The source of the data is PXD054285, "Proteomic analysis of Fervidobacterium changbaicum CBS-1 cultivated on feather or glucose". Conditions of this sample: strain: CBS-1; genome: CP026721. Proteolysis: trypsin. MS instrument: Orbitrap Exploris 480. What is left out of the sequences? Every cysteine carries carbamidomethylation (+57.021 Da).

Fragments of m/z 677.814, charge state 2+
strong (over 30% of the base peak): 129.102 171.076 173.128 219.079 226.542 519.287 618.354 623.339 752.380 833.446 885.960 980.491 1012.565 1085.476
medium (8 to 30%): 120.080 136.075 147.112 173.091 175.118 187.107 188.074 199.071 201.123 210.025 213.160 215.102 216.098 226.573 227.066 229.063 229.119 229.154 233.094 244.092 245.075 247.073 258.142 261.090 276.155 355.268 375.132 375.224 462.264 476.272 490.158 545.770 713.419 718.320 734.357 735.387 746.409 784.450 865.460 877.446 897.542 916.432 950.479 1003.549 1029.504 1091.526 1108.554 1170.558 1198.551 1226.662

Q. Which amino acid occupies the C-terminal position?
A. Lysine, symbol K.

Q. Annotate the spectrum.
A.
y1 +K: 147.112
y2 +E: 276.155
y3 +V: 375.224
y4 +T: 476.272
y5 +F: 623.339
y6 +E: 752.380
y7 +I: 865.460
y8 +D: 980.491
y9 +Q: 1108.554
b2 +DM: 247.073
b3 +Q: 375.132
b4 +D: 490.158
y1-H2O: 129.102
y2-H2O: 258.142
y9-NH3: 1091.526
y9-H2O^2: 545.770
b2-H2O: 229.063
a2: 219.079
Imm-F: 120.080

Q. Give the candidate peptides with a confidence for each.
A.
- DMQDIEFTVEK - 99%
Likely interfering peptide: MESVDRYFGISQVGSTVR, charge 3, m/z 677.67; its peaks: y1 175.118, b2 261.090, y4 462.264, y5 519.287, y6 618.354, b6 718.320, y7 746.409, y8 833.446, y10 1003.549, b9 1085.476, b10 1198.551